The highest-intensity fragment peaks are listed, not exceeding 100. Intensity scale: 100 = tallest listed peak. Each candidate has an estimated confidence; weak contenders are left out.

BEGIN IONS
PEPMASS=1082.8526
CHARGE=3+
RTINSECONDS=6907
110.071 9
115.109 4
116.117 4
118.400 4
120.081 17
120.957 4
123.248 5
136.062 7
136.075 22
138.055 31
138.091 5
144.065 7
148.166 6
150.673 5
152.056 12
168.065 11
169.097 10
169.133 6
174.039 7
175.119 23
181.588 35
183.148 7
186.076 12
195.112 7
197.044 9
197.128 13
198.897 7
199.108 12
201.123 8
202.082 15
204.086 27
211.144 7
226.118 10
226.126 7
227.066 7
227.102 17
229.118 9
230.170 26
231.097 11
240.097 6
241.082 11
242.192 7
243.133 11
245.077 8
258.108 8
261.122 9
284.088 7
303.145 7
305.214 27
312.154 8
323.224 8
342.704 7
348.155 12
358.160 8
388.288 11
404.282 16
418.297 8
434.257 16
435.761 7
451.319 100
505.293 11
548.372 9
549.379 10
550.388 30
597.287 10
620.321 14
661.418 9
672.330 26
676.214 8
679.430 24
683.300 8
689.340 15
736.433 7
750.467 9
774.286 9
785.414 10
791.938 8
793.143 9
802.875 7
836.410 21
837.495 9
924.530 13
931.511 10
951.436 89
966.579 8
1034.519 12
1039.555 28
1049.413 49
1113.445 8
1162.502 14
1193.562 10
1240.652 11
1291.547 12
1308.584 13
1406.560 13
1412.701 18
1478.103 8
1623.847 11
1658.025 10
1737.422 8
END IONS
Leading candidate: [TMTpro]-EC[Trioxidation]DSFDLEDLSTSVSNIDSSAEVK[TMTpro]
Est. probability: 0.85
Close rivals: other [0.15]
Chemical formula: C122[13C]14H218N28[15N]4O56S
Calculated mass: 3245.5266 Da
Mass error: +2.9 ppm
Intensity explained: 28%
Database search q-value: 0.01
Source protein: tRNA (32-2'-O)-methyltransferase regulator THADA (Thada, A8C756)
Location: 1003-1026
Species: Mus musculus
Neutral mass: 3245.536 Da
Residues whose order the peaks leave open: C2-D6, L7-D9, L10-I17
Peak assignments: {"y1": 451.319, "y2": 550.388, "y3": 679.430, "y4": 750.467, "y5": 837.495, "y6": 924.530, "y7": 1039.555, "b1": 434.257, "b6": 1049.413, "b9": 1406.560, "y3-18": 661.418, "y13-17": 1623.847, "y17-17(2+)": 1034.519, "internal-DLE": 358.160, "imm. F": 120.081, "tag ion": 305.214}

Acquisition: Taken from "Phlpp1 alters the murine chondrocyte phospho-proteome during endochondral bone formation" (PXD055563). The specimen is from Mus musculus. Sample conditions: material: chondrocytes; extract: phosphopeptide enriched (Fe-NTA); fraction: 12. Protein digestion was performed with trypsin. Instrument = Orbitrap Fusion Lumos.